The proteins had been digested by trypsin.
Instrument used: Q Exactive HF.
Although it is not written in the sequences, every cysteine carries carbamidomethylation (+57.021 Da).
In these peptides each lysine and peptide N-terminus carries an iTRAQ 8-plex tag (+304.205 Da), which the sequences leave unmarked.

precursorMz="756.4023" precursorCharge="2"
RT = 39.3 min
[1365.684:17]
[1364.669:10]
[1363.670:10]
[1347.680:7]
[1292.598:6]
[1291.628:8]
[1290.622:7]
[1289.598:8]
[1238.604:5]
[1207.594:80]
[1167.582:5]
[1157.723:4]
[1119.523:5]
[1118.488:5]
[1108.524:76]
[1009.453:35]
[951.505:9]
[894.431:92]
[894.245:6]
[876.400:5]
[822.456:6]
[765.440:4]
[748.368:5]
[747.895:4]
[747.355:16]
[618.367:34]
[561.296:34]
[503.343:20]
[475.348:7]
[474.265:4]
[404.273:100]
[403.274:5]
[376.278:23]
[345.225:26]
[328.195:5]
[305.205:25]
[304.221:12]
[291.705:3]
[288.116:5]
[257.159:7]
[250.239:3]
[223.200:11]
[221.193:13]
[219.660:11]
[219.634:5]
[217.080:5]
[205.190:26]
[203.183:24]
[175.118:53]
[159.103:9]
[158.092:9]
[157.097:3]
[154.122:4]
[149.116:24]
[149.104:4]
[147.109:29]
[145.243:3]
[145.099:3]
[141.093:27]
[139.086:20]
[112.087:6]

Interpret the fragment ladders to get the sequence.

The 2+ precursor at m/z 756.4023 corresponds to a neutral mass of 1510.790 Da.

Reading from the C-terminal end, the y series starts at water plus a proton (19.018):
y1 175.118: +156.100 = R
y3 345.225: +170.107 = possibly A + V, or G + L/I
y4 474.265: +129.040 = E
y5 561.296: +87.031 = S
y7 747.355: +186.059 = possibly A + D, or E + G
y8 894.431: +147.076 = F
y9 1009.453: +115.022 = D
y10 1108.524: +99.071 = V
Subtract the last y ion from the whole peptide (MH+): 403.27 = V with the terminal +304.21

b series, read from the N-terminus, beginning at a proton (1.007):
b1 404.273: +403.266 = V with the terminal +304.21
b2 503.343: +99.070 = V
b3 618.367: +115.024 = D
b4 765.440: +147.073 = F
b5 822.456: +57.016 = G
b6 951.505: +129.049 = E
b8 1167.582: +216.077 = possibly D + T, or E + S
b9 1238.604: +71.022 = A
How far from the last b ion to MH+ minus water? 255.18 = possibly R + V

Across the two ladders, b 1238.604 to the complement of y 175.118: 99.08 = V

Peptide match VVDFGESEAVR; calc. mass 1510.793 Da.

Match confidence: 99%
Fragment matches: 175.118 [y1]; 345.225 [y3]; 474.265 [y4]; 561.296 [y5]; 747.355 [y7]; 894.431 [y8]; 1009.453 [y9]; 1108.524 [y10]; 404.273 [b1]; 503.343 [b2]; 618.367 [b3]; 765.440 [b4]; 822.456 [b5]; 951.505 [b6]; 1167.582 [b8]; 1238.604 [b9]; 158.092 [y1-NH3]; 257.159 [y2-NH3]; 328.195 [y3-NH3]; 876.400 [y8-H2O]; 376.278 [a1]; 475.348 [a2]; 747.895 [precursor-NH3²⁺]; 217.080 [ES internal]; 288.116 [SEA internal]; 112.087 [immonium R-NH3]